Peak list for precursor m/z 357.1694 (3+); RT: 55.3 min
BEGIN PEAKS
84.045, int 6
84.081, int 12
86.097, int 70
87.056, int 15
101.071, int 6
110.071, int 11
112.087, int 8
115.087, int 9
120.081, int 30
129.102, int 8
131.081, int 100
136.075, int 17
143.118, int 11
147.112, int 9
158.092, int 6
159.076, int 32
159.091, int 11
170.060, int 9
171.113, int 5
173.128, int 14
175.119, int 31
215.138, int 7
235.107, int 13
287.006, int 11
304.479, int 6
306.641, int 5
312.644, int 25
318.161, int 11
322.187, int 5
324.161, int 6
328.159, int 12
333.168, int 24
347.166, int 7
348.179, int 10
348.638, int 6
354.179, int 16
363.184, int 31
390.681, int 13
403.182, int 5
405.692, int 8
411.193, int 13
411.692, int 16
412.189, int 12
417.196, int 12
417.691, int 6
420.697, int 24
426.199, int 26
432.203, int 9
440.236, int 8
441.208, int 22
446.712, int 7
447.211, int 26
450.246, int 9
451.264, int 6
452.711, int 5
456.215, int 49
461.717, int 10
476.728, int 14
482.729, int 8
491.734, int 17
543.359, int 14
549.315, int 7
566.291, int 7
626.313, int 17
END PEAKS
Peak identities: no assignments
Sequence: unassigned

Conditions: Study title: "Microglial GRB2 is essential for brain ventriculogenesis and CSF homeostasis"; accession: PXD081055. This one is from Mus musculus. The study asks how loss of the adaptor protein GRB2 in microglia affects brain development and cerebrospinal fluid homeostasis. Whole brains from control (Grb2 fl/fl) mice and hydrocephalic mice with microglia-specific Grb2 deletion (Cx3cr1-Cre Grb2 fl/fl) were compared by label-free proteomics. Sample conditions: material: whole brain; genotype: microglia-specific Grb2 knockout (Cx3cr1-Cre Grb2 fl/fl); health: hydrocephalus. Protein cleavage by trypsin. Precursors were fragmented using HCD; instrument: Q Exactive Plus.